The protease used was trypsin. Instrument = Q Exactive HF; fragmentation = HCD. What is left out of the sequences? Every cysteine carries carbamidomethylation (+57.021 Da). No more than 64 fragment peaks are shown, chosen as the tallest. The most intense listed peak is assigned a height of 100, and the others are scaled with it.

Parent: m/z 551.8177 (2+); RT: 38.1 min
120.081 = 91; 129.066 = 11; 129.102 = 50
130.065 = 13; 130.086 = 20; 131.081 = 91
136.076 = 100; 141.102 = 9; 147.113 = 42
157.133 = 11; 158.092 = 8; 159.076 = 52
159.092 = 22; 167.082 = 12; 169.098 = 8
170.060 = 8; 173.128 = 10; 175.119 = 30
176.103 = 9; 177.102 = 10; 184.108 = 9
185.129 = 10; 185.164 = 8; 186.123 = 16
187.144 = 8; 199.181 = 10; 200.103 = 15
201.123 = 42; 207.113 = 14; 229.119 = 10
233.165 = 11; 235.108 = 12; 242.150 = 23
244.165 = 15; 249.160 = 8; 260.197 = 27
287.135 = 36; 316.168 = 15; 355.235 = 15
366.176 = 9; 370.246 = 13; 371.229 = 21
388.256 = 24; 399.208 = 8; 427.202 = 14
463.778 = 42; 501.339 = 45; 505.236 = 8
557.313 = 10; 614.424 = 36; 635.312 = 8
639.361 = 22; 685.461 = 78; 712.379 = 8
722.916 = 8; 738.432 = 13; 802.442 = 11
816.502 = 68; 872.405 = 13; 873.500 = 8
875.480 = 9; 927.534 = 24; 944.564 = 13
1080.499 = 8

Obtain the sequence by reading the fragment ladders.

Since the precursor at m/z 551.8177 has charge 2+, its neutral mass is 1101.621 Da.

y series, read from the C-terminus, starting from water plus a proton (19.018):
y1 147.113: +128.095 = K
y2 260.197: +113.084 = L/I
y3 388.256: +128.059 = Q
y4 501.339: +113.083 = L/I
y5 614.424: +113.085 = L/I
y6 685.461: +71.037 = A
y7 816.502: +131.041 = M
y8 944.564: +128.062 = Q
Step from the final y ion to the whole peptide (MH+): 158.06 = a gap (could be A + S, or G + T, in either order)

Stepping through the b ions from the N-terminus, beginning from a proton (1.007):
b2 159.076: +158.069 = a gap (could be A + S, or G + T, in either order)
b3 287.135: +128.059 = Q

Reading, N- to C-terminus: <158.069>QMALLQLK (unresolved stretches are given as masses). Any L could be I.

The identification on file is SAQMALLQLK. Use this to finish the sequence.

158.069: SA, 158.069 by calculation
Calculated mass 1101.622 Da; observed 1101.621 Da.

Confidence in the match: 99%
Annotated peaks: {"129.102": "y1-H2O", "130.086": "y1-NH3", "131.081": "a2", "147.113": "y1", "157.133": "int. AL-CO", "159.076": "b2", "185.129": "int. AL", "200.103": "int. AQ", "242.150": "int. LQ", "260.197": "y2", "287.135": "b3", "316.168": "int. MAL", "355.235": "int. LLQ", "370.246": "y3-H2O", "371.229": "y3-NH3", "388.256": "y3", "501.339": "y4", "614.424": "y5", "685.461": "y6", "816.502": "y7", "927.534": "y8-NH3", "944.564": "y8"}